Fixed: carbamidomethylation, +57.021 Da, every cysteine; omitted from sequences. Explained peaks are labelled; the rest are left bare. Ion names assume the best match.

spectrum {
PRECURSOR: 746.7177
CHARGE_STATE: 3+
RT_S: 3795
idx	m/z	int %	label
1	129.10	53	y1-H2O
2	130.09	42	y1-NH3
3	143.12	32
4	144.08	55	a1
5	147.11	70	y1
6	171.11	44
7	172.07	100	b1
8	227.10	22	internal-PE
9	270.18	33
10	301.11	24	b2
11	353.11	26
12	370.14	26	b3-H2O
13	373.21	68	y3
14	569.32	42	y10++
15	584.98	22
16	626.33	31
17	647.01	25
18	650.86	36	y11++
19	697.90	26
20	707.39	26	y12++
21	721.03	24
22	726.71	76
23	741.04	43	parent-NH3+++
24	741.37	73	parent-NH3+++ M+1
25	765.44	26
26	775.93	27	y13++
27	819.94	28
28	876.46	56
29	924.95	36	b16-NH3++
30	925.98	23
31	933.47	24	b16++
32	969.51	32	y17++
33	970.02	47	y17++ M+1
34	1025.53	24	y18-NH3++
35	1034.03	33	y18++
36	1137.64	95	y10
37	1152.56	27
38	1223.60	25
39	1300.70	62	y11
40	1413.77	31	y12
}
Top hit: [+43.0058]-QESVNSHIYPAIRNVNPEK
Estimated confidence: high
Mods: carbamylation on the N-terminus
Monoisotopic mass: 2237.1189 Da
Explained intensity: 68%
Bond coverage: 8 of 18
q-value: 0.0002
Protein's organism: Trichoplusia ni

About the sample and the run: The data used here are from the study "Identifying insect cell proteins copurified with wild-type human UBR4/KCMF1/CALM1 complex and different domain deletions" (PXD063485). The sample was taken from Trichoplusia ni. The sample: strain: High Five cells; material: purified recombinant human UBR4/KCMF1/CALM1 complex with copurified insect proteins; extract: HisTrap affinity and size-exclusion purification. Proteolytic enzyme: trypsin. These are HCD spectra acquired on Orbitrap Exploris 480.